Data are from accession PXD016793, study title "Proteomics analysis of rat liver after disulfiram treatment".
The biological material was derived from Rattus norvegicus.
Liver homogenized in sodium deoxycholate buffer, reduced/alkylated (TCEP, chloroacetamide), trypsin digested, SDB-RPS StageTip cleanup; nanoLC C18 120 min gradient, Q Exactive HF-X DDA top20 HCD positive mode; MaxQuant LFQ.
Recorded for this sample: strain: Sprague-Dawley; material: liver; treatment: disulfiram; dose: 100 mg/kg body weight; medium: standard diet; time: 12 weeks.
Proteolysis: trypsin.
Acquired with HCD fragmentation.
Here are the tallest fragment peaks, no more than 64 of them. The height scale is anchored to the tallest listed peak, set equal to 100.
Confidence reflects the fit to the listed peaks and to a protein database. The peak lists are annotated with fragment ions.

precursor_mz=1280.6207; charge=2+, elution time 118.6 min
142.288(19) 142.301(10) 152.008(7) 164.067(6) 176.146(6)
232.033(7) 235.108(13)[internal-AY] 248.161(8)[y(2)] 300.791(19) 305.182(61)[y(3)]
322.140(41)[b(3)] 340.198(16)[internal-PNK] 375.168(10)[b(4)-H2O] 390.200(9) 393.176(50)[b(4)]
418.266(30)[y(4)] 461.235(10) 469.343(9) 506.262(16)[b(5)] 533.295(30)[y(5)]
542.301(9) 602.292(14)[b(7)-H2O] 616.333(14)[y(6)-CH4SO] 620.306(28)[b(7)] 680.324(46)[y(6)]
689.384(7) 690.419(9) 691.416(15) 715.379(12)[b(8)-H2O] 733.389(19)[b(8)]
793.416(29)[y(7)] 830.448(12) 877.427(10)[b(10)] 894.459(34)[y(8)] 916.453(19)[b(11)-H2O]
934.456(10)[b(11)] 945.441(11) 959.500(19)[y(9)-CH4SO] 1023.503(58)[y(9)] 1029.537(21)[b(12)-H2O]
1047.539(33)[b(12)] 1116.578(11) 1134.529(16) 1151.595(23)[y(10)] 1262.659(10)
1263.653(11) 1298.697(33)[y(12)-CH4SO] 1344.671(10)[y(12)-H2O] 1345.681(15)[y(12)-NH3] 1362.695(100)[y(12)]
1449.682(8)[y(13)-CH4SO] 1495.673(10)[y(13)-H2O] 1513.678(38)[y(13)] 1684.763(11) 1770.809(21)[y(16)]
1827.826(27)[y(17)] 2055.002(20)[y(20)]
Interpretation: SAYALGGLGSGIC[+47.9847]PNKETLM[+15.9949]DLGTK
Confidence in the match: 0.90
PTMs: trioxidation on C13 and oxidation on M20
Chemical formula: C107H178N28O40S2
Precursor mass error: +2.8 ppm
Bonds covered: 19 of 24
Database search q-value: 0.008
From protein: Carbamoyl-phosphate synthase [ammonia], mitochondrial (Cps1, P07756)
Protein positions: 588-612
Precursor neutral mass: 2559.227 Da
Residues whose order the peaks leave open: S1-Y3, P14-N15, T24-K25